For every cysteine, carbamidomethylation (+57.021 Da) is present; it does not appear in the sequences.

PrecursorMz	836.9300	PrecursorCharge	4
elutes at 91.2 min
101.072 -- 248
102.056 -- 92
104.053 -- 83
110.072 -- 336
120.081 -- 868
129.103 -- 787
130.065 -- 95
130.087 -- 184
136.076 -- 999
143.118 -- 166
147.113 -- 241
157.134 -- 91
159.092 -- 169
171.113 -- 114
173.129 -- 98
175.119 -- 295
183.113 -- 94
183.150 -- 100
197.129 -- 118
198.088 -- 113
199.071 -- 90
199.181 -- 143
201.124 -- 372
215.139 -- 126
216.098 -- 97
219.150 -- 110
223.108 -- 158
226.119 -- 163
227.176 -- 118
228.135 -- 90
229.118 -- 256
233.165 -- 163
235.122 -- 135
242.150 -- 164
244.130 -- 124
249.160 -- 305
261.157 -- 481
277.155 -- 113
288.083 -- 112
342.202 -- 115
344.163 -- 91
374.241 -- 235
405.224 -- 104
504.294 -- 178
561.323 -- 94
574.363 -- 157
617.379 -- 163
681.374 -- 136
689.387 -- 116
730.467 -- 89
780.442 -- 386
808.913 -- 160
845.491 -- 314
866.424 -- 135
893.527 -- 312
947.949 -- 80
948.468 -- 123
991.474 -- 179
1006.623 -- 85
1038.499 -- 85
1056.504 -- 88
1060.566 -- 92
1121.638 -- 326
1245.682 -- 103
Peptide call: IYPHGLVLLDLQSYDGDAQGKEEIDSILNK picked at isotope +1 - more likely than not; alternatively IYPHGLVLLDLQ(+0.98)SYDGDAQGKEEIDSILNK - less likely
Either deamidation, or the instrument picked a heavier isotope.
From protein: Spermine synthase (SMS, P52788)
Protein's organism: Homo sapiens
Peak assignments for the leading candidate: 101.072 = Imm-Q | 102.056 = Imm-E | 110.072 = Imm-H | 129.103 = y(1)-18 | 130.087 = y(1)-17 | 136.076 = Imm-Y | 143.118 = internal-GL-28 | 147.113 = y(1) | 171.113 = internal-GL | 173.129 = internal-SI-28 | 183.113 = internal-SI-18 | 198.088 = internal-QS-18 | 199.181 = internal-LL-28 | 201.124 = internal-SI | 216.098 = internal-QS | 227.176 = internal-LL | 228.135 = internal-LN | 229.118 = internal-LD | 235.122 = internal-PH | 242.150 = internal-LQ | 244.130 = y(2)-17 | 249.160 = a(2) | 261.157 = y(2) | 277.155 = b(2) | 288.083 = internal-DGD | 342.202 = internal-LLD | 374.241 = y(3) | 405.224 = internal-PHGL | 504.294 = internal-PHGLV | 561.323 = b(10)(2+) | 574.363 = y(5) | 617.379 = internal-PHGLVL | 681.374 = b(6) | 689.387 = y(6) | 780.442 = b(7) | 808.913 = y(15)(2+) | 866.424 = y(16)(2+) | 893.527 = b(8) | 947.949 = y(17)(2+) | 991.474 = y(18)(2+) | 1121.638 = b(10) | 1245.682 = y(11)

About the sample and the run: Organism of origin: Homo sapiens. Recorded for this sample: material: breast tumor biopsy tissue; clinical group: breast adenocarcinoma. Protein digestion was performed with trypsin. Ion dissociation was performed by HCD.